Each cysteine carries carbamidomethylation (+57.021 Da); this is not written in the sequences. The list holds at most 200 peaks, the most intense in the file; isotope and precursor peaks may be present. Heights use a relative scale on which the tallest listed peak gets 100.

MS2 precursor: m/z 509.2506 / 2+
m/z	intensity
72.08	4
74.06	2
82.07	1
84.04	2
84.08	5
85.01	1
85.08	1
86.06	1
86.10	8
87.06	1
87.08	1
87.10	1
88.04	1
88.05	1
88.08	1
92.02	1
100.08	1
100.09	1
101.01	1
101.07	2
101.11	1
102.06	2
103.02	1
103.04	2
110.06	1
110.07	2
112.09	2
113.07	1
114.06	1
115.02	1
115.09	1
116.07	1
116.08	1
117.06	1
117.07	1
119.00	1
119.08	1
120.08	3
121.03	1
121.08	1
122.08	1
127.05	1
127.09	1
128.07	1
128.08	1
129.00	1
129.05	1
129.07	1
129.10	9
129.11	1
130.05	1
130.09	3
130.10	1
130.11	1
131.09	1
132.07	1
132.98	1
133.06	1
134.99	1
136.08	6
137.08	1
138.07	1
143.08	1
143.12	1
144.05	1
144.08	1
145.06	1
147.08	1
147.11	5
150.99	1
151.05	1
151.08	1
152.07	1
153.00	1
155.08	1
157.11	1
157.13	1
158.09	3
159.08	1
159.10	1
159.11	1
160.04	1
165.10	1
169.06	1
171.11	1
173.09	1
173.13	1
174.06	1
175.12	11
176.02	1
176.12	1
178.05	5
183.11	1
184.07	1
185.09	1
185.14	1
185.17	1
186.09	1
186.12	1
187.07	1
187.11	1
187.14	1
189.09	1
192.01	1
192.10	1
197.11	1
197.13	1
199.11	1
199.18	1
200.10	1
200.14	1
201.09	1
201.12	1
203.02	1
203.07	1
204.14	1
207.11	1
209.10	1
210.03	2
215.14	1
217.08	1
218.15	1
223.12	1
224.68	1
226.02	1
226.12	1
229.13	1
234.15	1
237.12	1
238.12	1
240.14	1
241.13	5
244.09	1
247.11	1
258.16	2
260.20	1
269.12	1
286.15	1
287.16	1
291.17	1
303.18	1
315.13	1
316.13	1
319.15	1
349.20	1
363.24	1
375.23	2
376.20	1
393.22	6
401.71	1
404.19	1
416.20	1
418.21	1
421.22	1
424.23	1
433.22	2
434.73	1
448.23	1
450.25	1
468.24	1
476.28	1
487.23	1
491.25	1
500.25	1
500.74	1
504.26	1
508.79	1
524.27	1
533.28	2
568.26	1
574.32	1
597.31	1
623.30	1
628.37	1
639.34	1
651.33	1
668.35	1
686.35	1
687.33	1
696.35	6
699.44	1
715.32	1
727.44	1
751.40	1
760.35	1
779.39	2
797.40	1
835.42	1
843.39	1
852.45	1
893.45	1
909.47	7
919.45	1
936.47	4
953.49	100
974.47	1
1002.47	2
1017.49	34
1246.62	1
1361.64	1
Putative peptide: TRYM(+15.99)FQR (0.99)
Error: +0.5 ppm; Intensity explained: 30%; Cleavages seen: 5 of 6
Ion assignments: y(1) 175.12 | y(2) 303.18 | y(3) 450.25 | y(5) 760.35 | b(2) 258.16 | b(3) 421.22 | b(4) 568.26 | b(5) 715.32 | b(6) 843.39 | y(1)-H2O 157.11 | y(1)-NH3 158.09 | y(2)-NH3 286.15 | y(3)-NH3 433.22 | y(4)-CH4SO 533.28 | y(5)-CH4SO 696.35 | y(6)-CH4SO 852.45 | b(2)-NH3 241.13 | b(3)-NH3 404.19 | b(4)-CH4SO 504.26 | b(5)-CH4SO 651.33 | b(6)-CH4SO 779.39 | a(1) 74.06 | a(3) 393.22 | a(5) 687.33 | precursor-H2O 2+ 500.25 | precursor-NH3 2+ 500.74 | precursor 1017.49 | Q-NH3 immonium 84.04 | Q immonium 101.07 | R-NH3 immonium 112.09 | F immonium 120.08 | R immonium 129.11 | Y immonium 136.08 | F immonium isotope 121.08 | Y immonium isotope 137.08 | y(1)-NH3 isotope 159.10 | y(1) isotope 176.12

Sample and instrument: The study covers Chlamydomonas reinhardtii and Saccharomyces cerevisiae. The study asks how the ER membrane protein Ema19 affects the fate of mitochondrial precursor proteins that fail to be imported in yeast. Experimental condition: material: cell lysate; medium: full medium with 2% glucose; extract: GFP-Trap co-immunoprecipitation, on-bead tryptic digest. Protein digestion was performed with trypsin. Note that the instrument was Q Exactive HF. Fragments with a clear isotope pattern were recalculated as singly charged ions.